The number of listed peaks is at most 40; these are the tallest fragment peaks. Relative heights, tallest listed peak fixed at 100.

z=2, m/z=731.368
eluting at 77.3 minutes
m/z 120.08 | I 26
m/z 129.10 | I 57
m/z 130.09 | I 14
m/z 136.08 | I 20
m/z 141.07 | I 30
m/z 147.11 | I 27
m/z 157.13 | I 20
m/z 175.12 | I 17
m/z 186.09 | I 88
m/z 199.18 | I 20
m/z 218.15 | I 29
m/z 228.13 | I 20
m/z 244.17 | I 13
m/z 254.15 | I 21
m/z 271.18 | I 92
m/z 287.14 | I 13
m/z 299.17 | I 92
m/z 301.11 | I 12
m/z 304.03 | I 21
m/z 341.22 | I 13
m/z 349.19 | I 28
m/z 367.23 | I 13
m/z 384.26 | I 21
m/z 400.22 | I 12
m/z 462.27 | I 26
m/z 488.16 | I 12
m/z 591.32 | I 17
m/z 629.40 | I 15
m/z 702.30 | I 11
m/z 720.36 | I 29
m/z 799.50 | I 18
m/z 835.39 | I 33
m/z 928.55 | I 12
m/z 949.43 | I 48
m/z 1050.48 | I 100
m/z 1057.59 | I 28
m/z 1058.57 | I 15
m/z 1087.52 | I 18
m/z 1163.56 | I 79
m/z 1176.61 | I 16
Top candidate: GGAILTNDEELMAK
Chance of being right: 0.99
Other contenders: none in contention
Formula: C61H104N16O23S
Calculated mass: 1460.7181 Da
Precursor neutral mass: 1460.721 Da
Residues the ladder does not order: G1-A3
Annotation:
m/z 120.08 | I 26 | ion unassigned
m/z 129.10 | I 57 | ion y1-H2O
m/z 130.09 | I 14 | ion y1-NH3
m/z 136.08 | I 20 | ion unassigned
m/z 141.07 | I 30 | ion unassigned
m/z 147.11 | I 27 | ion y1
m/z 157.13 | I 20 | ion unassigned
m/z 175.12 | I 17 | ion unassigned
m/z 186.09 | I 88 | ion b3
m/z 199.18 | I 20 | ion unassigned
m/z 218.15 | I 29 | ion y2
m/z 228.13 | I 20 | ion unassigned
m/z 244.17 | I 13 | ion unassigned
m/z 254.15 | I 21 | ion unassigned
m/z 271.18 | I 92 | ion a4
m/z 287.14 | I 13 | ion unassigned
m/z 299.17 | I 92 | ion b4
m/z 301.11 | I 12 | ion unassigned
m/z 304.03 | I 21 | ion unassigned
m/z 341.22 | I 13 | ion unassigned
m/z 349.19 | I 28 | ion y3
m/z 367.23 | I 13 | ion unassigned
m/z 384.26 | I 21 | ion unassigned
m/z 400.22 | I 12 | ion unassigned
m/z 462.27 | I 26 | ion y4
m/z 488.16 | I 12 | ion internal NDEE
m/z 591.32 | I 17 | ion y5
m/z 629.40 | I 15 | ion unassigned
m/z 702.30 | I 11 | ion unassigned
m/z 720.36 | I 29 | ion y6
m/z 799.50 | I 18 | ion unassigned
m/z 835.39 | I 33 | ion y7
m/z 928.55 | I 12 | ion unassigned
m/z 949.43 | I 48 | ion y8
m/z 1050.48 | I 100 | ion y9
m/z 1057.59 | I 28 | ion unassigned
m/z 1058.57 | I 15 | ion unassigned
m/z 1087.52 | I 18 | ion unassigned
m/z 1163.56 | I 79 | ion y10
m/z 1176.61 | I 16 | ion unassigned

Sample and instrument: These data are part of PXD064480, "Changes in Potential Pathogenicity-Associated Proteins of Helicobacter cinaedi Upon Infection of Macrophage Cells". Species: Helicobacter cinaedi CCUG 18818 = ATCC BAA-847. The digestion used trypsin. Instrument for these spectra: Q Exactive HF.